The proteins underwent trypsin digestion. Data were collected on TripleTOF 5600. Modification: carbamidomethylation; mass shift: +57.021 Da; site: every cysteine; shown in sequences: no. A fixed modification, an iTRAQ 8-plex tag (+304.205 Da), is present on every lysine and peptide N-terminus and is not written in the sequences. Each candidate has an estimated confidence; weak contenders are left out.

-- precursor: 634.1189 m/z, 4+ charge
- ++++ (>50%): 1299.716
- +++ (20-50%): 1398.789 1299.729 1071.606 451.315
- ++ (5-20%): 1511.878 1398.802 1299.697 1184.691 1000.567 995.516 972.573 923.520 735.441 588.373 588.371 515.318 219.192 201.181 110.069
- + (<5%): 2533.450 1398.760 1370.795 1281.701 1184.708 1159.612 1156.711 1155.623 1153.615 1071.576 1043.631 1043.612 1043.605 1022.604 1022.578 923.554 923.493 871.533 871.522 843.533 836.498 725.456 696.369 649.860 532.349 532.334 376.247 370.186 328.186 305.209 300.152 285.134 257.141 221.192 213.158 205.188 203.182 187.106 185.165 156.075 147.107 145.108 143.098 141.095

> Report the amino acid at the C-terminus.
K, lysine.

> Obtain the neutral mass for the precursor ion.
Using (m/z − 1.00728) × 4, the mass is 2532.446 Da.

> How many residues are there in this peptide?
Its length is 17 residues.

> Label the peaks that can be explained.
ion	m/z
b_9	1299.716
b_7	1071.606
y_1	451.315
b_10	1398.789
imm H	110.069
b_6	1000.567
y_2	588.373
b_2-NH3	515.318
b_8	1184.691
b_11	1511.878
y_3	735.441
a_6	972.573
y_5	923.520
precursor	2533.450
b_1	376.247
b_9-H2O	1281.701
b_5	871.533
y_4	836.498
a_5	843.533
int FH	285.134
a_10	1370.795
int VI-CO	185.165
b_2	532.349
a_7	1043.612
int ALD	300.152
b_4-NH3	725.456
y_6	1022.604
int VS	187.106
int LDV	328.186
int VI	213.158

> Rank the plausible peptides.
ARPLEEALDVIVSTFHK [99%]

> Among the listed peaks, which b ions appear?
b1, b2, b5, b6, b7, b8, b9, b10 and b11.